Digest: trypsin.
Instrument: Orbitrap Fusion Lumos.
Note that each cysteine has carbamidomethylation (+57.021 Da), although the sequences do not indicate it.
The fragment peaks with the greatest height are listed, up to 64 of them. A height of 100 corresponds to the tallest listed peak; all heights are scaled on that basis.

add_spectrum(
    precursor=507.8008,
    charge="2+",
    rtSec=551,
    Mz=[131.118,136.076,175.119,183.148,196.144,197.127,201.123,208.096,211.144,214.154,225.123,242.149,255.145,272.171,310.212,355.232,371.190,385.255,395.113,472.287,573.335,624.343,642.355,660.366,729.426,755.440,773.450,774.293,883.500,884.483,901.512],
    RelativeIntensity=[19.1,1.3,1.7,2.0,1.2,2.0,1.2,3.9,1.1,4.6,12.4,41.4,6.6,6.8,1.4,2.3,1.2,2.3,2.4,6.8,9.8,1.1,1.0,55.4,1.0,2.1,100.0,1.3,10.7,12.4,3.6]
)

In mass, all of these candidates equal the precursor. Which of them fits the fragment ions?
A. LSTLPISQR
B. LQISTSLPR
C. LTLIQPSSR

LQISTSLPR, candidate B. The b and y ion matches total 3 for A, 10 for B and 2 for C.

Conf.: 99%
Marked peaks: 175.119 y1; 183.148 internal LP-CO; 201.123 internal IS; 211.144 internal LP; 214.154 a2; 225.123 b2-NH3; 242.149 b2; 255.145 y2-NH3; 272.171 y2; 355.232 b3; 385.255 y3; 472.287 y4; 573.335 y5; 642.355 y6-H2O; 660.366 y6; 755.440 y7-H2O; 773.450 y7; 883.500 y8-H2O; 884.483 y8-NH3; 901.512 y8